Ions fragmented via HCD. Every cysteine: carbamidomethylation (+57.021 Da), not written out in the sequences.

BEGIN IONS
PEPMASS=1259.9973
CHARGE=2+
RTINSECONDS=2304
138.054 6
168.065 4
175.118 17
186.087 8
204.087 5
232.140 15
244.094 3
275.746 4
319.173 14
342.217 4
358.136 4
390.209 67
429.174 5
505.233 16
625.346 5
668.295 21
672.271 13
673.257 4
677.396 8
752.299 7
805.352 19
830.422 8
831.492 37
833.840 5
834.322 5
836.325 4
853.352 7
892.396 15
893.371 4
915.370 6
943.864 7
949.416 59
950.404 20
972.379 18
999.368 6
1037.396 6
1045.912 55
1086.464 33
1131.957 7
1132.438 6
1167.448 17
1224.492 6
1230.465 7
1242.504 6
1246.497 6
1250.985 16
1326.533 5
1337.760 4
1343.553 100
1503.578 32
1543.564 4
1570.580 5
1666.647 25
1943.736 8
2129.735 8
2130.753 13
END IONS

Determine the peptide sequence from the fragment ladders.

Precursor m/z 1259.9973 at 2+ works out to 2517.980 Da neutral mass.

From a start of water plus a proton (19.018), the y ions read from the C-terminal end:
y1 175.118: +156.100 = R
y2 232.140: +57.022 = G
y3 319.173: +87.033 = S
y4 390.209: +71.036 = A
y5 505.233: +115.024 = D
y6 668.295: +163.062 = Y
y7 805.352: +137.057 = H
y8 892.396: +87.044 = S
y9 949.416: +57.020 = G
y10 1086.464: +137.048 = H
y11 1246.497: +160.033 = C(+57.02)
y12 1343.553: +97.056 = P
y13 1503.578: +160.025 = C(+57.02)
y14 1666.647: +163.069 = Y
y? 1943.736: +277.089 = a gap (could be N + Y, in either order)
From the last y ion up to MH+: 575.25 = a gap (residues unknown)

b-ion ladder, read starting at the N-terminus, from a single proton (1.007):
b2 186.087: +185.080 = a gap (could be A + N, or G + Q, in either order)
b? 429.174: +243.087 = a gap (could be D + Q, or E + N, or G + W, in either order)
b? 853.352: +424.178 = a gap (residues unknown)
b? 1570.580: +717.228 = a gap (residues unknown)

From b 429.174, y 1943.736 and the neutral mass: 147.08 = F

Putting the steps together: <185.080><243.087>F<277.089>YCPCHGSHYDASGR. This is not a full sequence.

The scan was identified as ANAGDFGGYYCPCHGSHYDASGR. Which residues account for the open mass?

185.080 Da is AN, whose residues add up to 185.080.
243.087 Da is AGD, whose residues add up to 243.086.
277.089 Da is GGY, whose residues add up to 277.106.
Its calculated mass is 2517.981 Da, and the precursor gives 2517.980.

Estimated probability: 0.99
Fragment annotation: 175.118 -> y(1), 232.140 -> y(2), 319.173 -> y(3), 390.209 -> y(4), 505.233 -> y(5), 668.295 -> y(6), 805.352 -> y(7), 892.396 -> y(8), 949.416 -> y(9), 1086.464 -> y(10), 1246.497 -> y(11), 1343.553 -> y(12), 672.271 -> y(12)(2+), 1503.578 -> y(13), 752.299 -> y(13)(2+), 1666.647 -> y(14), 833.840 -> y(14)(2+), 915.370 -> y(15)(2+), 943.864 -> y(16)(2+), 1943.736 -> y(17), 972.379 -> y(17)(2+), 1045.912 -> y(18)(2+), 1131.957 -> y(20)(2+), 1167.448 -> y(21)(2+), 1224.492 -> y(22)(2+), 186.087 -> b(2), 429.174 -> b(5), 853.352 -> b(9), 1570.580 -> b(14), 1326.533 -> y(12)-NH3, 1037.396 -> y(18)-NH3(2+), 673.257 -> b(8)-NH3, 836.325 -> b(9)-NH3, 999.368 -> b(10)-NH3, 1250.985 -> parent-H2O(2+), 244.094 -> int(AGD), 358.136 -> int(NAGD)